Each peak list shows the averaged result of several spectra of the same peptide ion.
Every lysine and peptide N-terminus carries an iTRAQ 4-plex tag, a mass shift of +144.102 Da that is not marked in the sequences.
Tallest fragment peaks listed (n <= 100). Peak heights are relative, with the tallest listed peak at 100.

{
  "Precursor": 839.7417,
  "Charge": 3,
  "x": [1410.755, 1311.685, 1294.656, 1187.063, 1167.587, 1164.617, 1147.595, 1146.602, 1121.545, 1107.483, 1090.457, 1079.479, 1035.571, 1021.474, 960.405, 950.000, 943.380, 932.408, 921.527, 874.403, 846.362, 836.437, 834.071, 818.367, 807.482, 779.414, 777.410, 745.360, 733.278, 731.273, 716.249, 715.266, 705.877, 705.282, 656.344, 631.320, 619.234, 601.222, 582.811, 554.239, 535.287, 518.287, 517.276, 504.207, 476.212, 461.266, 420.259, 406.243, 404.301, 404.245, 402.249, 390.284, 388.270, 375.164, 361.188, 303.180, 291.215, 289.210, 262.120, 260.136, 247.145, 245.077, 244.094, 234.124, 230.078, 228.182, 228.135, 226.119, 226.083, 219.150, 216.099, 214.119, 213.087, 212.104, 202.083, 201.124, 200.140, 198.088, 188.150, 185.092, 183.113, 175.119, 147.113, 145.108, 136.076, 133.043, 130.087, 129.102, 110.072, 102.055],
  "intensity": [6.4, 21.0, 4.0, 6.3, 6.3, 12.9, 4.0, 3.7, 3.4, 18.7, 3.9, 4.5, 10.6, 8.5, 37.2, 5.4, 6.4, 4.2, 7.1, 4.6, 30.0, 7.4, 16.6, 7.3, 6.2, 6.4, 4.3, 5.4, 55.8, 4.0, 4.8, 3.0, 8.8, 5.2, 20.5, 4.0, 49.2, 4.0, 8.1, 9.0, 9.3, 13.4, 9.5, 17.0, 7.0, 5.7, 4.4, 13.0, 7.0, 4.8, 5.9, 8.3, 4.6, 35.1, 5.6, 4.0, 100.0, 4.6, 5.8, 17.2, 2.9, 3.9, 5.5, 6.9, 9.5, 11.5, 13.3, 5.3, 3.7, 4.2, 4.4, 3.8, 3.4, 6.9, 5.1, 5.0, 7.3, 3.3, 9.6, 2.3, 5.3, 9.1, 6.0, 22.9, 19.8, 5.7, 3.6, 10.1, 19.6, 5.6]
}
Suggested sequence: DDEDNLNFVFENNKEDK
Probability correct: 0.99
Modified residues: only the fixed ones
Elemental formula: C100[13C]9H165N26[15N]3O39
Calculated monoisotopic mass: 2516.2032 Da
Matched intensity: 77%
Bonds covered: 16 of 16
Source protein: Proliferating cell nuclear antigen 1 (PCNA1, P61074)
Species: Plasmodium falciparum
Order not shown by the fragments: none
Ion assignments:
| m/z | ion |
|---|---|
| 291.215 | y1 |
| 406.243 | y2 |
| 535.287 | y3 |
| 807.482 | y4 |
| 404.245 | y4++ |
| 921.527 | y5 |
| 461.266 | y5++ |
| 1035.571 | y6 |
| 518.287 | y6++ |
| 1164.617 | y7 |
| 582.811 | y7++ |
| 1311.685 | y8 |
| 656.344 | y8++ |
| 1410.755 | y9 |
| 705.877 | y9++ |
| 779.414 | y10++ |
| 836.437 | y11++ |
| 950.000 | y13++ |
| 260.136 | b1 |
| 375.164 | b2 |
| 504.207 | b3 |
| 619.234 | b4 |
| 733.278 | b5 |
| 846.362 | b6 |
| 960.405 | b7 |
| 1107.483 | b8 |
| 517.276 | y3-H2O |
| 1146.602 | y7-H2O |
| 1147.595 | y7-NH3 |
| 1294.656 | y8-NH3 |
| 601.222 | b4-H2O |
| 715.266 | b5-H2O |
| 716.249 | b5-NH3 |
| 943.380 | b7-NH3 |
| 1090.457 | b8-NH3 |
| 476.212 | a3 |
| 705.282 | a5 |
| 818.367 | a6 |
| 932.408 | a7 |
| 1079.479 | a8 |
| 834.071 | precursor-NH3+++ |
| 200.140 | int NL-CO |
| 202.083 | int DN-CO |
| 216.099 | int EN-CO |
| 219.150 | int FV-CO |
| 226.083 | int EN-H2O |
| 228.135 | int NL |
| 230.078 | int DN |
| 234.124 | int NF-CO |
| 244.094 | int EN |
| 245.077 | int DE |
| 247.145 | int FV |
| 262.120 | int NF |
| 361.188 | int NFV |
| 402.249 | int KE |
| 631.320 | int NKED |
| 102.055 | imm E |
| 145.108 | intact tag |

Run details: Sample source (organism): Plasmodium falciparum. The peptide ions were fragmented by HCD.